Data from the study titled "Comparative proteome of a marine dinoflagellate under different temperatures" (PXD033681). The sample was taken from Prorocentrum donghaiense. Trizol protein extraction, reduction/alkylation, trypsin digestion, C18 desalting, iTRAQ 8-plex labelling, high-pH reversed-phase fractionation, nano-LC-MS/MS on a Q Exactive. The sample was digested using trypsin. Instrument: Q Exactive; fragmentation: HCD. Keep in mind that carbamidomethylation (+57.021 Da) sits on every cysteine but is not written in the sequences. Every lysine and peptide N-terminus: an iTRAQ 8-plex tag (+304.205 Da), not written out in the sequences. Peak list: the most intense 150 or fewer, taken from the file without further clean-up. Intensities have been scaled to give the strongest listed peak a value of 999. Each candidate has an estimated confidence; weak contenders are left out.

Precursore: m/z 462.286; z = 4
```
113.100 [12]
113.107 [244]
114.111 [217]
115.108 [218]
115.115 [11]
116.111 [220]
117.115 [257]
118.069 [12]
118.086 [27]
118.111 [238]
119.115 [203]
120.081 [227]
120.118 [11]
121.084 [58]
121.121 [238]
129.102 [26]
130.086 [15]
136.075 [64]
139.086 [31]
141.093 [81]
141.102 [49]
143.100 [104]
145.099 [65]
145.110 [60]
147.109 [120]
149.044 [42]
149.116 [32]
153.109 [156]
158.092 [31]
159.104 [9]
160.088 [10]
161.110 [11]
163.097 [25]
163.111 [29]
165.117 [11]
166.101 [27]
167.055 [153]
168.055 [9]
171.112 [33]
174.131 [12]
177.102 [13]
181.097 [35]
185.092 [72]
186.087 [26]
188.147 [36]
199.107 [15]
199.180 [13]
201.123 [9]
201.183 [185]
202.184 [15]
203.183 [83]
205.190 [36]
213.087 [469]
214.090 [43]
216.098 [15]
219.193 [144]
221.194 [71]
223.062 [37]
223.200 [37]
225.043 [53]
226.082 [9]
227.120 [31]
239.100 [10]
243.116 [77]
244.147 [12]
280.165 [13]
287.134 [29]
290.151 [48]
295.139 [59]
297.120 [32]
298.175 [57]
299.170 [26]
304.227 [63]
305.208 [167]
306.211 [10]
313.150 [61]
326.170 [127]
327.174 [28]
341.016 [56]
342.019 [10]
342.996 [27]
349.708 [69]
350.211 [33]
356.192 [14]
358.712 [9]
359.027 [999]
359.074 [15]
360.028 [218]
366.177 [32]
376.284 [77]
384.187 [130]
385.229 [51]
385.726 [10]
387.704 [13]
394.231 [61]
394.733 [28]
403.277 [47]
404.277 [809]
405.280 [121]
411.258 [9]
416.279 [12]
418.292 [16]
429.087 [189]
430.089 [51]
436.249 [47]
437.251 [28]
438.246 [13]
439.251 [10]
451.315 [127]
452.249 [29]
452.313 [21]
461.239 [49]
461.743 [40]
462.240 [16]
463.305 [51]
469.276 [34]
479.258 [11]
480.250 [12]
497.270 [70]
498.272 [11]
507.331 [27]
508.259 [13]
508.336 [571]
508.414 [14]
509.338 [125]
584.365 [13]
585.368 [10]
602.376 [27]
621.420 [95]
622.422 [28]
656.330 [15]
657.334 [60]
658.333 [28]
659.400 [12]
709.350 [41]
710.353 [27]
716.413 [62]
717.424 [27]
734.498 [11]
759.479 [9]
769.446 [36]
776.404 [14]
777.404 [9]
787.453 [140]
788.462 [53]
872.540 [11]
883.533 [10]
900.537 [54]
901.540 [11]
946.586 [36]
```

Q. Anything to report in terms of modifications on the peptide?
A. No, none to report.

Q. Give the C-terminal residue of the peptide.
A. Lysine, symbol K.

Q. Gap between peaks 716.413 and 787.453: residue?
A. The distance between the peaks is 71.040, which fits the residue mass of alanine (A), 71.037.

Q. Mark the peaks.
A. reporter ion at 113.107; reporter ion at 114.111; reporter ion at 115.108; reporter ion at 115.115; reporter ion at 116.111; reporter ion at 117.115; reporter ion at 118.111; reporter ion at 119.115; reporter ion at 120.118; reporter ion at 121.121; int. TNA at 287.134; int. PTN-H2O at 295.139; int. NAL at 299.170; whole tag at 305.208; whole tag iso1 at 306.211; int. PTN at 313.150; int. LPD at 326.170; int. LPD iso1 at 327.174; a1 at 376.284; int. PTNA at 384.187; b1 at 404.277; b1 iso1 at 405.280; int. LPDL at 439.251; y1 at 451.315; int. PTNAL at 497.270; int. PTNAL iso1 at 498.272; y2 at 508.336; y2 iso1 at 509.338; b3-H2O at 584.365; b3-H2O iso1 at 585.368; b3 at 602.376; y3 at 621.420; y3 iso1 at 622.422; b4 at 716.413; y4 at 734.498; b5-H2O at 769.446; b5 at 787.453; b5 iso1 at 788.462; a6 at 872.540; b6 at 900.537; b6 iso1 at 901.540; y6 at 946.586

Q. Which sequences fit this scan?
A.
1. VPTNALPDLIGK, very high

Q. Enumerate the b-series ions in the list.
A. b1, b3, b4, b5 and b6.

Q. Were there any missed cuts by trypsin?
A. None were missed.

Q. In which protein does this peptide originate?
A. K Homology domain-containing protein (PCOR1329_LOCUS85329, A0ABN9YFX6, Prorocentrum cordatum), residues 316 to 327 (shared; other genes: 2).